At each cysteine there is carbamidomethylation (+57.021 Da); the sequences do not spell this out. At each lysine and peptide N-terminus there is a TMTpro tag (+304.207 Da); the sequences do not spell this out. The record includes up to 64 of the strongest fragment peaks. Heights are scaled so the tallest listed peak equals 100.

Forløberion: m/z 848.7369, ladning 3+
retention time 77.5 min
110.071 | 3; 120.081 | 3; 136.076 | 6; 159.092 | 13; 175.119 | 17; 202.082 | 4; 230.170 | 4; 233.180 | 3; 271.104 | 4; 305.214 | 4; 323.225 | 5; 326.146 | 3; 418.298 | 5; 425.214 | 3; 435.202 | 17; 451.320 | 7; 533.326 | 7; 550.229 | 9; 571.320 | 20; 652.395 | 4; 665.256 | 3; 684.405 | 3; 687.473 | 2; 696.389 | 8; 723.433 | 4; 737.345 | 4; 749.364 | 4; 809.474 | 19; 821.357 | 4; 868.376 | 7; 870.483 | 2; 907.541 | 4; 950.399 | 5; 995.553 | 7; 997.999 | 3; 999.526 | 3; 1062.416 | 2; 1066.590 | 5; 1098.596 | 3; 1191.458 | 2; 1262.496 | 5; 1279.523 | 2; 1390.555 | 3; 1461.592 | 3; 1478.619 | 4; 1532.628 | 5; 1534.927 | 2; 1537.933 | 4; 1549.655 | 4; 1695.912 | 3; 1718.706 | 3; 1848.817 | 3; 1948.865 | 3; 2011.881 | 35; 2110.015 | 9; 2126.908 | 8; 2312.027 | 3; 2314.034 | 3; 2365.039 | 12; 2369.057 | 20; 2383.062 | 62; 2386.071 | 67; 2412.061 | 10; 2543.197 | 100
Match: LDYLWAAQAEEERDDMER (confidence 0.99)
PTMs: only the fixed ones | Molecular formula: C103[13C]7H167N27[15N]2O38S | Calculated mass: 2543.1923 Da | Precursor mass error: -1.3 ppm | Share of listed intensity explained: 37% | Bond coverage: 13 of 17 | Protein: Adenylate cyclase type 1 (Adcy1, A0ABK0LB28) | Precursor neutral mass: 2543.189 Da
Explained peaks: 2011.881 (y16); 809.474 (b4); 435.202 (y3); 175.119 (y1); 159.092 (immonium W); 2110.015 (b15); 550.229 (y4); 696.389 (b3); 2126.908 (y17); 995.553 (b5); 868.376 (y14^2); 533.326 (b2); 136.076 (immonium Y); 418.298 (b1); 1066.590 (b6); 950.399 (y7); 1262.496 (y10-NH3); 1532.628 (y13-NH3); 821.357 (y6); 305.214 (intact tag); 1549.655 (y13); 1478.619 (y12); 1461.592 (y12-NH3); 665.256 (y5); 1390.555 (y11-NH3); 1848.817 (y15); 1718.706 (y14-NH3); 997.999 (b14^2); 1279.523 (y10); 1191.458 (y9-NH3); 1062.416 (y8-NH3)

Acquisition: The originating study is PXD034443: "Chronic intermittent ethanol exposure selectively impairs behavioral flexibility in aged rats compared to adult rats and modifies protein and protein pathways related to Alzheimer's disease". Species: Rattus norvegicus. Recorded for this sample: material: hippocampus; time: aged (70 weeks old at start); tmt mix: ethanol gavage and water gavage rats; fraction: 22. Protease for the digest: trypsin. The instrument was Q Exactive HF.